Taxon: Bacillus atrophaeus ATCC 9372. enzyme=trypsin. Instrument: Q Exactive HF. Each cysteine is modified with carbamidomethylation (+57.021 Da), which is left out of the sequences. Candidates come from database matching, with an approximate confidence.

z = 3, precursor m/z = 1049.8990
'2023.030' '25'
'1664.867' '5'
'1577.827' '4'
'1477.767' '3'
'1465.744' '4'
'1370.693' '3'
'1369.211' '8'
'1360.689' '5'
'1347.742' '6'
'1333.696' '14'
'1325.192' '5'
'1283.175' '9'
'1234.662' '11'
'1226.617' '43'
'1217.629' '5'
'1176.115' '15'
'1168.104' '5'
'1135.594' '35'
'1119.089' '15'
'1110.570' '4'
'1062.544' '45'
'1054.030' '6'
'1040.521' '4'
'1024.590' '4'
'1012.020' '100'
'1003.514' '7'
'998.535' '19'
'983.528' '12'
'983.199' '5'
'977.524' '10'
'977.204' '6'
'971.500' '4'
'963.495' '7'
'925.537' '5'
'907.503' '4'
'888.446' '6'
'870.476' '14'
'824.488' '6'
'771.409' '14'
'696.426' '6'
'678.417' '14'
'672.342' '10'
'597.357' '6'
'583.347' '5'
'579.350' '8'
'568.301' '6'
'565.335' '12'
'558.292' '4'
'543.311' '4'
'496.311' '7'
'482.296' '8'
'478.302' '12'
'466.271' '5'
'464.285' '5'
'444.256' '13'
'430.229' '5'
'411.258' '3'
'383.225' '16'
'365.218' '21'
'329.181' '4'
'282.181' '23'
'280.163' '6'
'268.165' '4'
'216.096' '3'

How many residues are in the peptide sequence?
30 residues in total.

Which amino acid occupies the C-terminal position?
Arginine (R).

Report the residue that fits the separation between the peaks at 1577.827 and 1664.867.
Between the peaks lies a gap of 87.040, matching serine (S), for which the residue mass is 87.032.

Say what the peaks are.
444.256 is y4, 558.292 is y5 +N, 672.342 is y6 +N, 771.409 is y7 +V, 870.476 is y8 +V, 998.535 is y9 +Q, 1135.594 is y10 +H, 568.301 is y10^2, 1234.662 is y11 +V, 1347.742 is y12 +L, 1577.827 is y14 +TE, 1664.867 is y15 +S, 963.495 is y18^2 +GGF, 2023.030 is y19 +P, 1012.020 is y19^2, 1062.544 is y20^2 +T, 1119.089 is y21^2 +L, 1176.115 is y22^2 +N, 1226.617 is y23^2 +T, 1283.175 is y24^2 +I, 1333.696 is y25^2 +T, 1369.211 is y26^2 +A, 411.258 is b4, 482.296 is b5 +A, 583.347 is b6 +T, 696.426 is b7 +I, 1217.629 is y11-NH3, 1003.514 is y19-NH3^2, 1054.030 is y20-NH3^2, 1110.570 is y21-NH3^2, 1325.192 is y25-NH3^2, 1360.689 is y26-NH3^2, 280.163 is b3-H2O, 464.285 is b5-H2O, 565.335 is b6-H2O, 678.417 is b7-H2O, 216.096 is TN internal, 282.181 is PLA internal, 329.181 is ITN internal, 383.225 is TPLA internal, 430.229 is TITN internal, 496.311 is PLATI internal, 597.357 is PLATIT internal

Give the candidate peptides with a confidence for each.
* VTPLATITNLTPGGFSTELVHQVVNNPTAR - 0.99

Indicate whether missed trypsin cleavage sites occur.
None present.